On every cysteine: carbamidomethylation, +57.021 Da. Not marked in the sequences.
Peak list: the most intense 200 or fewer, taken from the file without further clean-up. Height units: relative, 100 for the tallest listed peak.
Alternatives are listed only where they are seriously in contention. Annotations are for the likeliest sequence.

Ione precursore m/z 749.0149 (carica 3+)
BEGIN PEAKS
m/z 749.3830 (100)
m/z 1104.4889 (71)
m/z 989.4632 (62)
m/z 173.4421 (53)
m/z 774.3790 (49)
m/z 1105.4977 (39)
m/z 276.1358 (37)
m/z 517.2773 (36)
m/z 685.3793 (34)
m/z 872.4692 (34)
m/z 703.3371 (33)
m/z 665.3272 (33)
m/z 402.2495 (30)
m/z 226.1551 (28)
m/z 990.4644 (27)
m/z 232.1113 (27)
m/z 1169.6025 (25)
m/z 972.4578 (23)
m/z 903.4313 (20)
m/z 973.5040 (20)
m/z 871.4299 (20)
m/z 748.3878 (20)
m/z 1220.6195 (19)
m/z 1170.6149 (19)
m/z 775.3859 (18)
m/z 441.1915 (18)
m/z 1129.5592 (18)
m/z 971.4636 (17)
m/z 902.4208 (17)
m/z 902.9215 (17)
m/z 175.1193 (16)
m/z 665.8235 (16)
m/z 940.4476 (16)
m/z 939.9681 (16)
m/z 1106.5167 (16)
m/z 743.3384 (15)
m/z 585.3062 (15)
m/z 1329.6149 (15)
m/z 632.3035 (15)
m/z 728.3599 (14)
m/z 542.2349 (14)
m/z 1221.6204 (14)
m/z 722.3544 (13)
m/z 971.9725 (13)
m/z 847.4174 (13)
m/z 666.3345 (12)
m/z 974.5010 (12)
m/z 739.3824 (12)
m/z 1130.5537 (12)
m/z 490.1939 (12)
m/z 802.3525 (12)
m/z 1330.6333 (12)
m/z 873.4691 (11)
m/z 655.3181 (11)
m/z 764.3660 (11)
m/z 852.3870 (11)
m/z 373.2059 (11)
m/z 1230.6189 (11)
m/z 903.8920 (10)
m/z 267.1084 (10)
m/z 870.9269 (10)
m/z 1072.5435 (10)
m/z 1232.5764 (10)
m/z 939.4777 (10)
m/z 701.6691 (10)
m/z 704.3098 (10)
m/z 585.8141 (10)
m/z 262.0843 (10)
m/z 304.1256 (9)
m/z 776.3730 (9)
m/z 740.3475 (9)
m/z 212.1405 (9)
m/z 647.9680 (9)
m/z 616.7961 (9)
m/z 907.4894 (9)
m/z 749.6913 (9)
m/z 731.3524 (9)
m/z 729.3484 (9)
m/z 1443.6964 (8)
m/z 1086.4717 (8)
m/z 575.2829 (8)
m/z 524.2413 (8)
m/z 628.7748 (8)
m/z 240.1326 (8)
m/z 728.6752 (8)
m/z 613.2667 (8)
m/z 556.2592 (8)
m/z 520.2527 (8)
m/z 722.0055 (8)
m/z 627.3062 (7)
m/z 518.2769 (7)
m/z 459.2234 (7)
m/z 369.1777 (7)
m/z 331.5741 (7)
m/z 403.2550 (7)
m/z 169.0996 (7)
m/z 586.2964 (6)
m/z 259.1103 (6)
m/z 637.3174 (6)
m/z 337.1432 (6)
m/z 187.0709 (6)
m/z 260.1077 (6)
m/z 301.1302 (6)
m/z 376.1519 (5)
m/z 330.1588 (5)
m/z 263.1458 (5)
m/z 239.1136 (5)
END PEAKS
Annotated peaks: y1 +R at 175.12, y3 +QV at 402.25, y4 +D at 517.28, y5 +D at 632.30, y6 +A at 703.34, y7 +A at 774.38, y8 +Q at 902.42, y9 +S at 989.46, y10 +D at 1104.49, y11 +K at 1232.58, y11 2+ at 616.80, y12 +P at 1329.61, y12 2+ at 665.33, y13 +N at 1443.70, y13 2+ at 722.35, y17 2+ at 971.46, b2 +(+26)-NY at 304.13, b3 +H at 441.19, b4 +T at 542.23, b5 +L at 655.32, b6 +M(ox) at 802.35, y9-NH3 at 972.46, y10-H2O at 1086.47, b5-H2O at 637.32, a2 at 276.14, precursor-NH3 3+ at 743.34, internal AD at 187.07, internal PK at 226.16, internal HT at 239.11, internal M(ox)N at 262.08, internal YH at 301.13, internal KDSQ at 459.22, internal PKDSQA at 627.31, y3 iso1 at 403.26, y4 iso1 at 518.28, y12 2+ iso1 at 665.82, y7 iso1 at 775.39, y17 2+ iso1 at 971.97, y9 iso1 at 990.46, y10 iso1 at 1105.50
Candidate: (+26)-NYHTLM(ox)NPKDSQAADDQVR - fairly confident
Share of listed intensity explained: 45%
Cleavages seen: 16 of 18
Neutral mass: 2244.023 Da
Order not fixed by the main ion series: N1-Y2, Q17-V18

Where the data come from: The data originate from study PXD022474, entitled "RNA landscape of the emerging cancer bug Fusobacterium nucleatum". The sample originates from Fusobacterium nucleatum subsp. nucleatum ATCC 23726. Sample details: strain: ATCC 23726. The proteins were cleaved with trypsin. Instrument and fragmentation method: Orbitrap Fusion, HCD.